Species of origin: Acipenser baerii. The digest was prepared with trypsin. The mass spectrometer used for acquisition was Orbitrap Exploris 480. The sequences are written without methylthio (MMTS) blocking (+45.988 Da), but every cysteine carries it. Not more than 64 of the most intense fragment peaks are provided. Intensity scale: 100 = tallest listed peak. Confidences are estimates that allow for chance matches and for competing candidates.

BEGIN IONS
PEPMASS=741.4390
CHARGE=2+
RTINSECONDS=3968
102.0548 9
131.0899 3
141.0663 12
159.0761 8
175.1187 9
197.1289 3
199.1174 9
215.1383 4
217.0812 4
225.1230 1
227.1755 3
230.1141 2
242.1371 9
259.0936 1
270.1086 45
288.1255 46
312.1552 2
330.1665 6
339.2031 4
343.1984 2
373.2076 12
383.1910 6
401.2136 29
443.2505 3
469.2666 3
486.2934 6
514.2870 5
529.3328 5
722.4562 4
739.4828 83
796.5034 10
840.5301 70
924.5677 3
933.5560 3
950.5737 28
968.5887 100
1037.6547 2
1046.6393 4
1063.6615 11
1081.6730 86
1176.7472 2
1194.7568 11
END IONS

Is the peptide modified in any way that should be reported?
No reportable modification.

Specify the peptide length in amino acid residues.
The peptide has 13 residues.

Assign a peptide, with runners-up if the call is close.
ASEILQTPIQLIR
Estimated confidence: confident, 99%

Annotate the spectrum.
y1 175.1187, y6 739.4828, y7 840.5301, y8 968.5887, y9 1081.6730, y10 1194.7568, b2 159.0761, b5 514.2870, y6-17 722.4562, y8-18 950.5737, y9-18 1063.6615, y10-18 1176.7472, b2-18 141.0663, b3-18 270.1086, b4-18 383.1910, a5 486.2934, internal-SE 217.0812, internal-IL 227.1755, internal-QT 230.1141, internal-SEI-18 312.1552, internal-SEI 330.1665, internal-PIQ 339.2031, internal-LQT 343.1984, internal-SEIL 443.2505, imm(E) 102.0548